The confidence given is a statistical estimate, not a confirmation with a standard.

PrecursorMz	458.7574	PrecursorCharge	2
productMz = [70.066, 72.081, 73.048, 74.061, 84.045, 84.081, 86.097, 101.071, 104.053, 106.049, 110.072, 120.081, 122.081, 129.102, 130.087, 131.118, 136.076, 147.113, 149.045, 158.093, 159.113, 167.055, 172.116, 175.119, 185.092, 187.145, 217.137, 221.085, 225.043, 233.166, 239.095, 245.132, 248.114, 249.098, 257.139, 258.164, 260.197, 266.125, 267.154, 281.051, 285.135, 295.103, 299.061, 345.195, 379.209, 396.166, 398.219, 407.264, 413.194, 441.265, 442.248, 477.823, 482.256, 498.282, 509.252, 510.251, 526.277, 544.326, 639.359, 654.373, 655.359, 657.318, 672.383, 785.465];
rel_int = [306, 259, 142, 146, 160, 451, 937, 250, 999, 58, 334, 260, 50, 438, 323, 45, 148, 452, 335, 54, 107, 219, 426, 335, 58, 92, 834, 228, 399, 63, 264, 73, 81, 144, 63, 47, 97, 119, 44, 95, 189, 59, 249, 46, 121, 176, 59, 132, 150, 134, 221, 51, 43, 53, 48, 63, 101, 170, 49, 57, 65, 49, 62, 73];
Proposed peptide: MLQHFIK (near certain)
Mods: none
Elemental formula: C43H69N11O9S
Precursor error: +0.2 ppm
Intensity explained: 58%
Cleavages seen: 6 of 6
Fragment assignments: 147.11: y1; 260.20: y2; 407.26: y3; 544.33: y4; 672.38: y5; 785.47: y6; 245.13: b2; 510.25: b4; 657.32: b5; 129.10: y1-H2O; 130.09: y1-NH3; 655.36: y5-NH3; 217.14: a2; 345.20: a3; 482.26: a4; 257.14: HF-CO internal; 266.13: QH internal; 285.14: HF internal; 379.21: LQH internal; 398.22: HFI internal; 413.19: QHF internal; 526.28: LQHF internal; 84.05: Imm-Q-NH3; 84.08: Imm-K-NH3; 86.10: Imm-L/I; 101.07: Imm-Q; 104.05: Imm-M; 110.07: Imm-H; 120.08: Imm-F

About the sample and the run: The digesting enzyme was trypsin. The peptides were measured on Q Exactive HF.